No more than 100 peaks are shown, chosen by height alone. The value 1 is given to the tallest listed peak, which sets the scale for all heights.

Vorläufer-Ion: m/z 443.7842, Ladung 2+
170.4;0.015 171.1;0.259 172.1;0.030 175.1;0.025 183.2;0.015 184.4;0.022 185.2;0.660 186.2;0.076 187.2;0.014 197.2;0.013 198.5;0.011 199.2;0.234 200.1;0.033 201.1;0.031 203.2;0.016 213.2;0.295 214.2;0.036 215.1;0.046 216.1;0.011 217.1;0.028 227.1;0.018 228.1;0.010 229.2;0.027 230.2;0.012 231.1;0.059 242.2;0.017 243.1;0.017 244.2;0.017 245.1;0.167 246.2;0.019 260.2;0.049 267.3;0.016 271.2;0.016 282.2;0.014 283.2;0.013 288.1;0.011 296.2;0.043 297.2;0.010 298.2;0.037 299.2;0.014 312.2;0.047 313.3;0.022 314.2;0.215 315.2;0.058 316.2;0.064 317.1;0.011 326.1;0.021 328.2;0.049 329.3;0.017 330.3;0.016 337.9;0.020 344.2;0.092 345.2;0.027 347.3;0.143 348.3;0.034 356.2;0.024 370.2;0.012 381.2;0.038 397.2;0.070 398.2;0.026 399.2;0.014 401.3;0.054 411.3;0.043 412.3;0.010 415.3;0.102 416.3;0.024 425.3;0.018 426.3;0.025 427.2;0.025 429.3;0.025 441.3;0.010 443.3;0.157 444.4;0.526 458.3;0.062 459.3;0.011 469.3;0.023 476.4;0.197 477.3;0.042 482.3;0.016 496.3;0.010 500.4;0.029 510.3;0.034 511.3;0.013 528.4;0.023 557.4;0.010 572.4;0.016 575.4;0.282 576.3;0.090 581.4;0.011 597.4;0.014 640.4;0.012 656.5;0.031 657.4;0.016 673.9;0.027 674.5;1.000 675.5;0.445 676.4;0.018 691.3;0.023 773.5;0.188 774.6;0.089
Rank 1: LVVVESLK
Reliability: 99%
Chemical formula: C41H75N9O12
Calculated monoisotopic mass: 885.5535 Da
Backbone bonds with an ion: 6 of 7
Order not fixed by the main ion series: L7-K8
Peak annotations: 185.2 = a_2 | 213.2 = b_2 | 260.2 = y_2 | 312.2 = b_3 | 347.3 = y_3 | 411.3 = b_4 | 412.3 = b_4 13C | 458.3 = y_4-H2O | 476.4 = y_4 | 477.3 = y_4 13C | 575.4 = y_5 | 576.3 = y_5 13C | 656.5 = y_6-H2O | 674.5 = y_6 | 675.5 = y_6 13C | 773.5 = y_7 | 774.6 = y_7 13C

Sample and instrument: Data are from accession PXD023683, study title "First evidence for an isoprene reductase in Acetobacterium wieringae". Sample details: organism: enrichment culture (Acetobacterium wieringae and Comamonas sp.); material: cells; medium: H2/bicarbonate minimal medium; treatment: no isoprene; time: 10 days. Proteolytic enzyme: trypsin. How were the spectra acquired? On Orbitrap Fusion Lumos, using HCD. Fragments were measured at unit resolution, so match them within 0.5 m/z.